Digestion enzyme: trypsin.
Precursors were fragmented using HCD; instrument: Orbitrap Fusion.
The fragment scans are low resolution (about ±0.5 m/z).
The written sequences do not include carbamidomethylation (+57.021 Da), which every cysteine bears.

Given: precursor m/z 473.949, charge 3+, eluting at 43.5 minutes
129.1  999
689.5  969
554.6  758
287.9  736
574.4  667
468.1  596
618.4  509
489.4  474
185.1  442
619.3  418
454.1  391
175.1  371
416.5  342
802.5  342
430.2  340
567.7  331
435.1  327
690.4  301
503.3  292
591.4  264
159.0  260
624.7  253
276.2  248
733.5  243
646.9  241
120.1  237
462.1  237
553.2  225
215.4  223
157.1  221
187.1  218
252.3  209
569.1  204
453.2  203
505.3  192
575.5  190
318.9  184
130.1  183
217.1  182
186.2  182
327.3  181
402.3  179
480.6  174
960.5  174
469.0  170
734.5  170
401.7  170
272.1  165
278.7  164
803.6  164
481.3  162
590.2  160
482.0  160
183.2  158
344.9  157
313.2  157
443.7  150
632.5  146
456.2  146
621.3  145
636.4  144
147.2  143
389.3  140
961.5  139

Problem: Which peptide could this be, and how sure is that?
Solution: KAIFSAIDASLKR, probability 0.99

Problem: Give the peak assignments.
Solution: 689.5 -> y6 | 554.6 -> y10 2+ | 287.9 -> y5 2+ | 574.4 -> y5 | 468.1 -> prec-H2O 3+ | 618.4 -> b6 | 175.1 -> y1 | 802.5 -> y7 | 690.4 -> y6 isotope | 120.1 -> imm F | 157.1 -> y1-H2O or b3 2+ | 252.3 -> y4 2+ | 575.5 -> y5 isotope | 960.5 -> y9 | 803.6 -> y7 isotope | 183.2 -> b2-NH3 | 313.2 -> b3

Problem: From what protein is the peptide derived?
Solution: NAD(P)-dependent aldo/keto reductase (TK0001_0670, A0A2N9AJ82), residues 109 to 121 (other genes whose proteins hold it: 2).

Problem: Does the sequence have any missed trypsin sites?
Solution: missed=2; after K1 and K12.

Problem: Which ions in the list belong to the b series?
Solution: b3 and b6.